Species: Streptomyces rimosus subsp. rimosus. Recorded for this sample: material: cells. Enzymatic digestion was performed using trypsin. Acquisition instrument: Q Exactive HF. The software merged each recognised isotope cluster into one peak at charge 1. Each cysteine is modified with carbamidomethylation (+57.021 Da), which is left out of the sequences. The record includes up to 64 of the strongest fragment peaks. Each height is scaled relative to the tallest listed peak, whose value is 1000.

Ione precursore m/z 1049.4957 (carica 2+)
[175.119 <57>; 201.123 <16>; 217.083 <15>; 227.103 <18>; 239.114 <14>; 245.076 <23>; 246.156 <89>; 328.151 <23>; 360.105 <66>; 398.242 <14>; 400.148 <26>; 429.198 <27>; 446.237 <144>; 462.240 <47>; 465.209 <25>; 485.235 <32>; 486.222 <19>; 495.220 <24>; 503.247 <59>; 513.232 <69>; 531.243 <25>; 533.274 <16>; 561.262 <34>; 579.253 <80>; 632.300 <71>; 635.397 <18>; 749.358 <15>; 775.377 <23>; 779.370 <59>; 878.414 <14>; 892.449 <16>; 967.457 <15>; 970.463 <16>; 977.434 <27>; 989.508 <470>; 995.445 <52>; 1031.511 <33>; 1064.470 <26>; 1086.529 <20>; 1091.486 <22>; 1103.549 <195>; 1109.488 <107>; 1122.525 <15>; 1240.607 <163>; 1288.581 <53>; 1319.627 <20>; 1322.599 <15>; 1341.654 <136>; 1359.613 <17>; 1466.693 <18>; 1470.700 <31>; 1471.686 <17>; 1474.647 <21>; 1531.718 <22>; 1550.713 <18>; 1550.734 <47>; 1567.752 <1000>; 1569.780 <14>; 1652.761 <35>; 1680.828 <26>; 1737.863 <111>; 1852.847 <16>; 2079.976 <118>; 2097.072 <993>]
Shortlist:
1. GTSDGLPETHNPLFADAEAR (prob. 0.99)
Formula: C89H136N26O33
Bond coverage: 16 of 19
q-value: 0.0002
Protein: 3-ketoacyl-CoA thiolase (fadA2, A0ABY3Z6I8)
Position in protein: 126-145
Neutral mass: 2096.977 Da
Residues whose order the peaks leave open: G1-T2, S3-D4, A17-E18
Peak identities: y1 (175.119), int. PE (227.103), int. TH (239.114), y2 (246.156), int. PET (328.151), b5-H2O (400.148), y4 (446.237), int. PETH (465.209), a6 (503.247), b6-H2O (513.232), b6 (531.243), y5 (561.262), int. PETHN (579.253), y6 (632.300), y14-H2O++ (775.377), y7 (779.370), y8 (892.449), a10 (967.457), y18++ (970.463), b10-H2O (977.434), y9 (989.508), b10 (995.445), y10-NH3 (1086.529), b11-H2O (1091.486), y10 (1103.549), b11 (1109.488), y11 (1240.607), b13 (1319.627), y12 (1341.654), b14 (1466.693), y13 (1470.700), y14-NH3 (1550.713), y14 (1567.752), b16 (1652.761), y15 (1680.828), y16 (1737.863), b18 (1852.847)